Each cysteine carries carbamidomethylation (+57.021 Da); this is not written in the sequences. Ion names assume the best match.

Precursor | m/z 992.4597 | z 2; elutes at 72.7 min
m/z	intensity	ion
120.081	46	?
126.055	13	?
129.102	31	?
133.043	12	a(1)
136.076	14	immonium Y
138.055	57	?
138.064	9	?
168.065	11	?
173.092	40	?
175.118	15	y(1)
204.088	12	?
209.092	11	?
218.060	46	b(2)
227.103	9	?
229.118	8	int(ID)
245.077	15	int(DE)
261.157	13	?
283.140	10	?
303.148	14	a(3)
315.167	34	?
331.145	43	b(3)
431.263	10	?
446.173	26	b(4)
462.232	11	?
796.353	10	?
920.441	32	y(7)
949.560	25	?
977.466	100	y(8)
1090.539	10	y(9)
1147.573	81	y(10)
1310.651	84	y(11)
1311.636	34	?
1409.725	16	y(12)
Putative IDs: {"CGIDEVYGLGPLNEYER": 0.99}
Modified residues: only the fixed ones
Precursor error: +0.2 ppm
Share of listed intensity explained: 57%
Cleavages seen: 10 of 16
Protein's organism: Arabidopsis thaliana
Stretches of unproven order: C1-G2, P11-E16

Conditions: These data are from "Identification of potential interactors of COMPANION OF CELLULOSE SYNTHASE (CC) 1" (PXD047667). Sample: Arabidopsis thaliana. Sample conditions: material: seedlings; time: 10 days growth; medium: liquid half-strength Murashige and Skoog with 1% sucrose; extract: microsomal fraction, anti-GFP immunoprecipitation. The protease here was trypsin. Run on Q Exactive HF, fragmented with HCD.